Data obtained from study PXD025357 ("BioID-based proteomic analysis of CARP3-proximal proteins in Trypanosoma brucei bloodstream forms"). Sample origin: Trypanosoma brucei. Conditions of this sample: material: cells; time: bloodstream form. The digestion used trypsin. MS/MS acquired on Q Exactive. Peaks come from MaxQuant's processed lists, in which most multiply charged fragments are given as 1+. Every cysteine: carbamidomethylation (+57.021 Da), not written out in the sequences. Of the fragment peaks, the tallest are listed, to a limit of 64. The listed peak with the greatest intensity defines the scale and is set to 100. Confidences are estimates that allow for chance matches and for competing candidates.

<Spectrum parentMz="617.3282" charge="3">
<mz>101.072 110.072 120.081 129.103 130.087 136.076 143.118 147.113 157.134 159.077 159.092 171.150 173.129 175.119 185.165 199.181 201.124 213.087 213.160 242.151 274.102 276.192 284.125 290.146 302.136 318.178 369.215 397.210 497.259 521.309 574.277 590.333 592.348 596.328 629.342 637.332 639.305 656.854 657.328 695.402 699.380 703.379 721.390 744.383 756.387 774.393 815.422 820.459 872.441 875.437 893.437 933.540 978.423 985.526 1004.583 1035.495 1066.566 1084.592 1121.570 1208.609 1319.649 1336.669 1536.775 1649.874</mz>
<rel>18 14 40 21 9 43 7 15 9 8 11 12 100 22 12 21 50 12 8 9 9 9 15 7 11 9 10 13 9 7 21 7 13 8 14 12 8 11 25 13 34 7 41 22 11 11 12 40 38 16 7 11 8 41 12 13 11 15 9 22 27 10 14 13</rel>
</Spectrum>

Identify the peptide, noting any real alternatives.
TVLSIQSFVTHGYVGNK
Match confidence: good, 90%
Other possibilities: none found

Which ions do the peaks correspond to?
173.129 is a2, 201.124 is b2, 136.076 is immonium Y, 120.081 is immonium F, 1319.649 is y12-NH3, 1208.609 is y11, 129.103 is y1-H2O, 101.072 is immonium Q, 875.437 is y8, 147.113 is y1, 110.072 is immonium H, 1536.775 is y14, 1649.874 is y15, 637.332 is y6, 774.393 is y7, 1336.669 is y12, 1121.570 is y10, 318.178 is y3, 130.087 is y1-NH3